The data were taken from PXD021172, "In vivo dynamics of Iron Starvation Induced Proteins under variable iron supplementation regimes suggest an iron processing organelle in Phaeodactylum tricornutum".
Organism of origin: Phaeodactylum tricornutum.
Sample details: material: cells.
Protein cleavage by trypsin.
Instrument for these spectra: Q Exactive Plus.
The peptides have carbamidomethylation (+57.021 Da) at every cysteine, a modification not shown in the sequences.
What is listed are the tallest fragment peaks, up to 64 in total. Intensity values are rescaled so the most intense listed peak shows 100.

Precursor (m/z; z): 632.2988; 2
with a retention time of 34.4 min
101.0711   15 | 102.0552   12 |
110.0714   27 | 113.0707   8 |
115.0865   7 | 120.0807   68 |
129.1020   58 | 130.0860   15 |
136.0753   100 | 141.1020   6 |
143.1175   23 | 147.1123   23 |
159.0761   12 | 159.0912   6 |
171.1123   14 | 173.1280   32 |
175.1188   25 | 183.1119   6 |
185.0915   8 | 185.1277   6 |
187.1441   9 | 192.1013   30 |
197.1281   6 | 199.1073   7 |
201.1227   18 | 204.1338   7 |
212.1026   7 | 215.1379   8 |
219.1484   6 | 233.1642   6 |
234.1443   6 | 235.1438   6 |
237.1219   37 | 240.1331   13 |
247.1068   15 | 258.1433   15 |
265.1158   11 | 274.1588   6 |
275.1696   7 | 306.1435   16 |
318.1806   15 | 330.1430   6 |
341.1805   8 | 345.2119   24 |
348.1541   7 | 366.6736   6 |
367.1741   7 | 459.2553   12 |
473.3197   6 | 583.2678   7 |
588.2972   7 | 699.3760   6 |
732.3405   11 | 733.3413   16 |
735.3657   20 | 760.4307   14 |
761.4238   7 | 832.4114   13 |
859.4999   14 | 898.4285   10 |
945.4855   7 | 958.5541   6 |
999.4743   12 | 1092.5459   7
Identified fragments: y1 147.1123, y3 345.2119, y4 459.2553, y5 588.2972, y6 735.3657, y7 898.4285, y8 999.4743, b2 265.1158, y1-H2O 129.1020, y1-NH3 130.0860, b2-H2O 247.1068, b3-H2O 348.1541, a2 237.1219, immonium E 102.0552, immonium F 120.0807, immonium Y 136.0753
Candidate sequences:
1. YTTYFENPTK (99%)
Modified residues: none; Chemical formula: C59H82N12O19; Calculated monoisotopic mass: 1262.5819 Da; Precursor mass error: +0.9 ppm; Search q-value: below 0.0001; Protein match: Flavodoxin-like domain-containing protein (PTTT1_LOCUS17016, A0A8J9X2Y4); Taxon: Phaeodactylum tricornutum; Residues the ladder does not order: Y1-T2, P8-T9